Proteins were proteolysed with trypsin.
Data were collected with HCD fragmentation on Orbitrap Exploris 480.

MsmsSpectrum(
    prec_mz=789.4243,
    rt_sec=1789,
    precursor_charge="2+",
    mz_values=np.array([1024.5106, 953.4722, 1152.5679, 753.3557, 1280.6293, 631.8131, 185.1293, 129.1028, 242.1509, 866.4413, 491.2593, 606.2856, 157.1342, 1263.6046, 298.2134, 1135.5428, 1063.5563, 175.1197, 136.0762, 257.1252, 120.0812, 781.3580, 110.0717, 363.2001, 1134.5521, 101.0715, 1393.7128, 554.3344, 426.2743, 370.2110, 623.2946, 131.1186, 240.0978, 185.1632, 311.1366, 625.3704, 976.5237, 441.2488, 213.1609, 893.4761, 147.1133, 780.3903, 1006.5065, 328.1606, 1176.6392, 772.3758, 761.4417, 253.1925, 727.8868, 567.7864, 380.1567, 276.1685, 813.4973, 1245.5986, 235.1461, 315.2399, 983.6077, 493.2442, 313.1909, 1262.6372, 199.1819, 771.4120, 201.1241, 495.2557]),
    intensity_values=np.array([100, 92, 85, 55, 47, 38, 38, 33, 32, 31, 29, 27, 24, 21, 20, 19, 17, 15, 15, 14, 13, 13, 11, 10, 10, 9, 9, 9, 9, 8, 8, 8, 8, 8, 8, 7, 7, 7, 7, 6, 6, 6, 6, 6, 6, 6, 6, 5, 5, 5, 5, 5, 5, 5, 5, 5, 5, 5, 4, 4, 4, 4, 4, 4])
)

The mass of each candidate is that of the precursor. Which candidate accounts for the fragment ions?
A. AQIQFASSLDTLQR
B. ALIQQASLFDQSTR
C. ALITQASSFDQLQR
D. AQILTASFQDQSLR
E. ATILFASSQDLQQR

Pick B, ALIQQASLFDQSTR. Counting the matched b and y ions gives 3 for A, 17 for B, 5 for C, 4 for D and 1 for E.

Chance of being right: 99%
Assigned peaks:
* 101.0715 = immonium Q
* 120.0812 = immonium F
* 157.1342 = a2
* 175.1197 = y1
* 185.1293 = b2
* 201.1241 = internal-SL
* 242.1509 = internal-IQ
* 257.1252 = internal-QQ
* 276.1685 = y2
* 298.2134 = b3
* 328.1606 = internal-QQA
* 363.2001 = y3
* 370.2110 = internal-IQQ
* 426.2743 = b4
* 441.2488 = internal-IQQA
* 491.2593 = y4
* 554.3344 = b5
* 567.7864 = y10-18^2
* 606.2856 = y5
* 625.3704 = b6
* 631.8131 = y11-18^2
* 753.3557 = y6
* 866.4413 = y7
* 953.4722 = y8
* 1006.5065 = y9-18
* 1024.5106 = y9
* 1134.5521 = y10-18
* 1135.5428 = y10-17
* 1152.5679 = y10
* 1263.6046 = y11-17
* 1280.6293 = y11
* 1393.7128 = y12